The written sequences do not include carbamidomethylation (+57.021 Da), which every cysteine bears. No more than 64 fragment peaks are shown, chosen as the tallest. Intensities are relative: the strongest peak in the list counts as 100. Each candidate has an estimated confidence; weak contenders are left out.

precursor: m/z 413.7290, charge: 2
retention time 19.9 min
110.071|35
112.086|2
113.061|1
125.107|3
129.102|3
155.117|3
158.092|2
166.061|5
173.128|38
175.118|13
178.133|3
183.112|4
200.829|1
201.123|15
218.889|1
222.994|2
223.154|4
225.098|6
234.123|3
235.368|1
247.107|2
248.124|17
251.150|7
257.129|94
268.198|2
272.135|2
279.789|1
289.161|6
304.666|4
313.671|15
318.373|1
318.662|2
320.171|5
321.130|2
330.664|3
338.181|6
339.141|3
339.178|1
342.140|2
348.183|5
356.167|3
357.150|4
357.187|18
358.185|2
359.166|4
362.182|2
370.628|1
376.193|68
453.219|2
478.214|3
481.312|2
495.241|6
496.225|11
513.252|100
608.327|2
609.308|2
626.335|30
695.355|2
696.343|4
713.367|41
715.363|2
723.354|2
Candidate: LSIHSNR
Confidence in the match: 99%
Other possibilities: none
Calculated mass: 825.4457 Da; Protein's organism: Flavobacterium johnsoniae; Residues whose order the peaks leave open: none
Fragment ions:
* 175.12 = y1
* 289.16 = y2
* 376.19 = y3
* 513.25 = y4
* 257.13 = y4²⁺
* 626.34 = y5
* 313.67 = y5²⁺
* 713.37 = y6
* 357.19 = y6²⁺
* 201.12 = b2
* 158.09 = y1-NH3
* 272.14 = y2-NH3
* 358.19 = y3-H2O
* 359.17 = y3-NH3
* 495.24 = y4-H2O
* 496.23 = y4-NH3
* 248.12 = y4-H2O²⁺
* 608.33 = y5-H2O
* 609.31 = y5-NH3
* 304.67 = y5-H2O²⁺
* 695.36 = y6-H2O
* 696.34 = y6-NH3
* 348.18 = y6-H2O²⁺
* 183.11 = b2-H2O
* 173.13 = a2
* 223.15 = int. IH-CO
* 225.10 = int. HS
* 251.15 = int. IH
* 320.17 = int. SIH-H2O
* 321.13 = int. HSN-H2O
* 338.18 = int. SIH
* 339.14 = int. HSN
* 110.07 = imm(H)
* 112.09 = imm(R-NH3)

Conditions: The origin of the sample is Flavobacterium johnsoniae UW101. Cells fractionated into membrane, soluble and culture fluid; SDS-PAGE, 12 gel bands excised, in-gel trypsin digestion; label-free LC-MS/MS on Orbitrap Fusion Lumos. Recorded for this sample: strain: UW101; extract: SDS-PAGE gel bands, trypsin digest. enzyme=trypsin. Data acquired on Orbitrap Fusion Lumos.